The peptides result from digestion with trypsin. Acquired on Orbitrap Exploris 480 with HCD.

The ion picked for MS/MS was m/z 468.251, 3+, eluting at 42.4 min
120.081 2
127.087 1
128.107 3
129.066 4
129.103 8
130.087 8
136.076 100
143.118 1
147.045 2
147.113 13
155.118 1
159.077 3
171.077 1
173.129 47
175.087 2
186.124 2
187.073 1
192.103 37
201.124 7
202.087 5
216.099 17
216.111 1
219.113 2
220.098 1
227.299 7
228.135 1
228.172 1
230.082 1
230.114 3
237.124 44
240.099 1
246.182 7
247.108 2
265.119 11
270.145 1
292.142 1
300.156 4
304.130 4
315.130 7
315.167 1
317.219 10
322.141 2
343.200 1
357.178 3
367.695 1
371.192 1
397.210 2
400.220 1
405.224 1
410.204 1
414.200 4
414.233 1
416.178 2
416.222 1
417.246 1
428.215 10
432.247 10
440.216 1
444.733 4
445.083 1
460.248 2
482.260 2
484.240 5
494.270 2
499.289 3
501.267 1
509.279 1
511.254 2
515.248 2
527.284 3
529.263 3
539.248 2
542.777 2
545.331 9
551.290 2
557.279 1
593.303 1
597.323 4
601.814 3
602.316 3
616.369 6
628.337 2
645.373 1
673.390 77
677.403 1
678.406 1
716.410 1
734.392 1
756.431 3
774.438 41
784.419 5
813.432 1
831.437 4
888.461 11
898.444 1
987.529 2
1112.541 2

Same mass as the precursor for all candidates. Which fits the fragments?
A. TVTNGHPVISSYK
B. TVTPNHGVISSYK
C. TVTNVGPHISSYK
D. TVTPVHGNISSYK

Answer: C

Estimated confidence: 0.99
Interpreted peaks: y1-H2O (129.103); y1-NH3 (130.087); Imm-Y (136.076); y1 (147.113); a2 (173.129); b2 (201.124); int(GPH) (292.142); int(VTN) (315.167); y6++ (367.695); y3 (397.210); int(GPHI) (405.224); int(VTNV) (414.233); b4 (416.222); y8++ (444.733); b9++ (460.248); y4 (484.240); y9++ (494.270); y10-NH3++ (542.777); y10++ (551.290); y11-NH3++ (593.303); y5 (597.323); y11++ (601.814); y11++ iso1 (602.316); y6 (734.392); y7-H2O (813.432); y7 (831.437); y8 (888.461); y9 (987.529)